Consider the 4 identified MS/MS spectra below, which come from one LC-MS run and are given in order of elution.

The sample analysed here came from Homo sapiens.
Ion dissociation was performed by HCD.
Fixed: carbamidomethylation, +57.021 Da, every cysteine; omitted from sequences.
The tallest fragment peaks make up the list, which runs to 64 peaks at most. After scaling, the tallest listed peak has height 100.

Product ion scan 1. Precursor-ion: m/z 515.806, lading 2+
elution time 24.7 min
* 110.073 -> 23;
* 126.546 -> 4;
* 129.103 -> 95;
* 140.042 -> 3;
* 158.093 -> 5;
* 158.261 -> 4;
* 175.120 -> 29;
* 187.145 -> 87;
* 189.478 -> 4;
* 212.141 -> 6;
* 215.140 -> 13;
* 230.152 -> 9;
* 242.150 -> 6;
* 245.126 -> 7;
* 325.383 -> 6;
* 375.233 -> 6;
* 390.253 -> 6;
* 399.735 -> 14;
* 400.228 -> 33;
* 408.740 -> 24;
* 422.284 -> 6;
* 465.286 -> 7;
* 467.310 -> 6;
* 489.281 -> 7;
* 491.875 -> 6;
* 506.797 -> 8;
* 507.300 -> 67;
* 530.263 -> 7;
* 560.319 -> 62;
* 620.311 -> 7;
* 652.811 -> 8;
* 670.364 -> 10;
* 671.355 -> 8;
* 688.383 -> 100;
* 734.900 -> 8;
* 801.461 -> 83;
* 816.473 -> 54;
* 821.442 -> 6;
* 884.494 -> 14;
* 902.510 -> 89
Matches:
1) KTIQANLSR	secure
Monoisotopic mass: 1029.5931 Da; Explained intensity: 58%; Cleavages seen: 7 of 8; Protein match: Peroxisomal sarcosine oxidase (PIPOX, Q9P0Z9); Species: Homo sapiens; Precursor neutral mass: 1029.597 Da
Peak labels: 688.383 is y6, 902.510 is y8, 187.145 is int. TI-CO, 801.461 is y7, 560.319 is y5, 175.120 is y1, 884.494 is y8-H2O, 215.140 is int. TI, 670.364 is y6-H2O, 230.152 is b2, 671.355 is y6-NH3, 506.797 is parent-H2O++, 489.281 is y4, 245.126 is y2-NH3, 375.233 is y3, 212.141 is b2-H2O, 242.150 is int. IQ, 158.093 is y1-NH3

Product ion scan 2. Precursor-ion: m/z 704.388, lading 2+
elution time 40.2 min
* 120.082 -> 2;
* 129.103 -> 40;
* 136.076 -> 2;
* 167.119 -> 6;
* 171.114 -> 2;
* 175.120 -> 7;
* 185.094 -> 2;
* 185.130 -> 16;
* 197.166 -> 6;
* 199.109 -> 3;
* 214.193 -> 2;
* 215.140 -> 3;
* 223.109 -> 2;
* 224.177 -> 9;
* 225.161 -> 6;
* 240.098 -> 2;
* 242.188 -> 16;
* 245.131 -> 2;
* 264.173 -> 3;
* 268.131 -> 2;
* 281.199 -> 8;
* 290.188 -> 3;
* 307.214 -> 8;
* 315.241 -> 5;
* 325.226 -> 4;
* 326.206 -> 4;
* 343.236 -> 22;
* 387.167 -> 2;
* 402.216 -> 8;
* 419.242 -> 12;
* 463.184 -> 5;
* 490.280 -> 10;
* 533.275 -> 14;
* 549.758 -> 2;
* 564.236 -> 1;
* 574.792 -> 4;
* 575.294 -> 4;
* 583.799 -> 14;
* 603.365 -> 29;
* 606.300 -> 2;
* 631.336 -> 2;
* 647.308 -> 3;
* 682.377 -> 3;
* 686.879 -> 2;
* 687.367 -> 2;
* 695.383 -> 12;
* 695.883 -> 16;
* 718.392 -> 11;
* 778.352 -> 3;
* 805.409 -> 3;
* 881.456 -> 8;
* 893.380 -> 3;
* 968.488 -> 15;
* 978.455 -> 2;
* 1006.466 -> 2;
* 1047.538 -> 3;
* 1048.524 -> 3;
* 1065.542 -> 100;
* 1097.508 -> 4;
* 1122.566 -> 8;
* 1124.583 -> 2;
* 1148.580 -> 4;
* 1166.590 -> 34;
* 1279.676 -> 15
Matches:
1) KLTPSYDLAPFR	secure
Monoisotopic mass: 1406.7558 Da; Explained intensity: 79%; Cleavages seen: 10 of 11; Protein match: Peroxisomal sarcosine oxidase (PIPOX, Q9P0Z9); Species: Homo sapiens; Precursor neutral mass: 1406.761 Da
Peak labels: 1065.542 is y9, 1166.590 is y10, 603.365 is y5, 343.236 is b3, 242.188 is b2, 185.130 is int. LA, 695.883 is parent-H2O++ M+1, 1279.676 is y11, 968.488 is y8, 583.799 is y10++, 533.275 is y9++, 419.242 is y3, 695.383 is parent-H2O++, 718.392 is y6, 490.280 is y4, 224.177 is b2-H2O, 881.456 is y7, 402.216 is y3-NH3, 175.120 is y1, 225.161 is b2-NH3, 463.184 is int. PSYD, 315.241 is a3, 325.226 is b3-H2O, 326.206 is b3-NH3, 575.294 is y10-H2O++ M+1, 574.792 is y10-H2O++, 1148.580 is y10-H2O, 215.140 is int. LT, 199.109 is int. TP, 805.409 is b7, 1047.538 is y9-H2O, 1048.524 is y9-NH3, 647.308 is int. PSYDLA, 171.114 is int. TP-CO, 185.094 is int. PS, 120.082 is imm(F), 136.076 is imm(Y), 214.193 is a2, 245.131 is int. PF, 631.336 is y11-H2O++

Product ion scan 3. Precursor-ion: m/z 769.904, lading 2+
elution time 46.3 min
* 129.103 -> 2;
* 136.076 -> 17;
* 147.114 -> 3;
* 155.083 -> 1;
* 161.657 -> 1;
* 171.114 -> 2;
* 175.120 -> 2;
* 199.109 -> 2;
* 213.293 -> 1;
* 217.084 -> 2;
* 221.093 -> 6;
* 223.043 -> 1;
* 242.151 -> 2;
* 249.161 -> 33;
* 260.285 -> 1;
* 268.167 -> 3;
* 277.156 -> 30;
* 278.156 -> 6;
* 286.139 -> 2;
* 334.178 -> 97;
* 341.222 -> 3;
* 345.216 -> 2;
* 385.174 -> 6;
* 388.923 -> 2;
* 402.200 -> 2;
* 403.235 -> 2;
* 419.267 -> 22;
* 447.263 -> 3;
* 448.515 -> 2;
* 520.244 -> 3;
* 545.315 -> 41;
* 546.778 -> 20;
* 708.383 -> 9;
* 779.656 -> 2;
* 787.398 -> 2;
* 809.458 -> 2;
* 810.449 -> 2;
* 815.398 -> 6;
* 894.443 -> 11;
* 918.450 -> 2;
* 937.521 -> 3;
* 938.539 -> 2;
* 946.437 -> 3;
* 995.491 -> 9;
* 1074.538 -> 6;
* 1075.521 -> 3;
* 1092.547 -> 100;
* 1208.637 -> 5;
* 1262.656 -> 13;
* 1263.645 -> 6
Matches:
1) IYGLPTGEYPGLMK	secure
Monoisotopic mass: 1537.7851 Da; Explained intensity: 88%; Cleavages seen: 9 of 13; Protein match: Peroxisomal sarcosine oxidase (PIPOX, Q9P0Z9); Species: Homo sapiens; Precursor neutral mass: 1537.793 Da
Peak labels: 1092.547 is y10, 334.178 is b3, 545.315 is y5, 249.161 is a2, 277.156 is b2, 419.267 is a4, 546.778 is y10++, 136.076 is imm(Y), 1262.656 is y12, 894.443 is y8, 995.491 is y9, 708.383 is y6, 278.156 is y2, 1074.538 is y10-H2O, 385.174 is int. PTGE, 221.093 is int. YG, 447.263 is b4, 147.114 is y1, 268.167 is int. GLP, 1075.521 is y10-NH3, 129.103 is y1-H2O, 199.109 is int. PT, 171.114 is int. GL, 155.083 is int. PG

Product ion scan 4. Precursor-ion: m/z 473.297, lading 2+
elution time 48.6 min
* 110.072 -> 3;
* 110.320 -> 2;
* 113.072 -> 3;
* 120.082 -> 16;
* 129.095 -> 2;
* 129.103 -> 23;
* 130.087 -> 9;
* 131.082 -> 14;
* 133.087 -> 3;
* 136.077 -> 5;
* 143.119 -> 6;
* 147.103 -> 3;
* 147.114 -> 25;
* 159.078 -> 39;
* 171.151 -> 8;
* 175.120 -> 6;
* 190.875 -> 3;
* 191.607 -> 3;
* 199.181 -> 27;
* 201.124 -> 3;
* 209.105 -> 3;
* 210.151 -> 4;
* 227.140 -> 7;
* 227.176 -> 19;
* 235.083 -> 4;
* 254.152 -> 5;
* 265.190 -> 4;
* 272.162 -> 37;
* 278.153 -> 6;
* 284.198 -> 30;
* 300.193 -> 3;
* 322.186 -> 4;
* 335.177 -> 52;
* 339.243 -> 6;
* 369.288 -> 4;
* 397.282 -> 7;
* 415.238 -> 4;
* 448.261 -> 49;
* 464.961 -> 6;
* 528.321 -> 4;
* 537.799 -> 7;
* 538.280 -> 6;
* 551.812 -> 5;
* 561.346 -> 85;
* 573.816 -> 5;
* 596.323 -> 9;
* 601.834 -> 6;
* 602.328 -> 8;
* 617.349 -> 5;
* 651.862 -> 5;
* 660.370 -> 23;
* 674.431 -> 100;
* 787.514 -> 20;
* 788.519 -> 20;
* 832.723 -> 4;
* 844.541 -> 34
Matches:
1) TGLLLLGMK	secure
Monoisotopic mass: 944.5729 Da; Explained intensity: 76%; Cleavages seen: 8 of 8; Protein match: Peroxisomal sarcosine oxidase (PIPOX, Q9P0Z9); Species: Homo sapiens; Precursor neutral mass: 944.579 Da
Peak labels: 674.431 is y6, 561.346 is y5, 335.177 is y3, 448.261 is y4, 159.078 is b2, 272.162 is b3, 844.541 is y8, 284.198 is int. GLL, 199.181 is int. LL-CO, 147.114 is y1, 129.103 is y1-H2O, 788.519 is y7 M+1, 787.514 is y7, 227.176 is int. LL, 131.082 is a2, 130.087 is y1-NH3, 397.282 is int. GLLL, 278.153 is y2, 254.152 is b3-H2O, 415.238 is int. LLGM